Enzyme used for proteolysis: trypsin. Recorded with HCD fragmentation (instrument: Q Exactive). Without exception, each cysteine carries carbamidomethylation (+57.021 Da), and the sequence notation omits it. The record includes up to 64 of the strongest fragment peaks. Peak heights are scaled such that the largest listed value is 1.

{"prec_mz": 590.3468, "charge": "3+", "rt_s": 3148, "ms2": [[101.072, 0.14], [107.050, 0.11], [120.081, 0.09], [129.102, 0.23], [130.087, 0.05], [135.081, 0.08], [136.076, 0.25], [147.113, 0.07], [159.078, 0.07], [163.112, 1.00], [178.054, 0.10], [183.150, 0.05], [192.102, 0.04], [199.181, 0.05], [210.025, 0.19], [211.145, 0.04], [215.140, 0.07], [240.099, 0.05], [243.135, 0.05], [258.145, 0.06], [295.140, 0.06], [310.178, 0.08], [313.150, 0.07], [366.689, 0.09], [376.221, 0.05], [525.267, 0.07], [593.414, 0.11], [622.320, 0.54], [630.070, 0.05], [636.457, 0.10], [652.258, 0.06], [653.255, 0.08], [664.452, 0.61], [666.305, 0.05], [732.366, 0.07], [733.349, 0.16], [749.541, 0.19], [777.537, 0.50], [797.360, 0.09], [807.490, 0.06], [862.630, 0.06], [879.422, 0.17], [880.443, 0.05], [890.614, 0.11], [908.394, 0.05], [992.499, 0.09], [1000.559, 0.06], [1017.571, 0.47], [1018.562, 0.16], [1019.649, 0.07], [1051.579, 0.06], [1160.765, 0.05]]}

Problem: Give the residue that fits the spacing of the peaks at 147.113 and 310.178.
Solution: The residue mass of tyrosine (Y) is 163.063, which matches the gap of 163.065.

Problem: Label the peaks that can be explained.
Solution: 101.072 immonium Q, 129.102 y1-H2O, 130.087 y1-NH3, 136.076 immonium Y, 147.113 y1, 183.150 int. PL-CO, 211.145 int. PL, 215.140 int. LE-CO, 243.135 int. LE, 295.140 int. QPS-H2O, 310.178 y2, 313.150 int. QPS, 366.689 y6-H2O^2, 525.267 y4, 593.414 b5, 622.320 y5, 636.457 a6, 664.452 b6, 732.366 y6-H2O, 733.349 y6-NH3, 749.541 a7, 777.537 b7, 862.630 a8, 879.422 y7, 890.614 b8, 992.499 y8

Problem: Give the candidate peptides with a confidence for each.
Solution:
  LRPLLAILEQPSQYK	99%

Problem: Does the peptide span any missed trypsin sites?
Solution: Zero missed sites.

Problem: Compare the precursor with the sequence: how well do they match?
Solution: The error is -3.5 ppm, given a calculated m/z of 590.3488.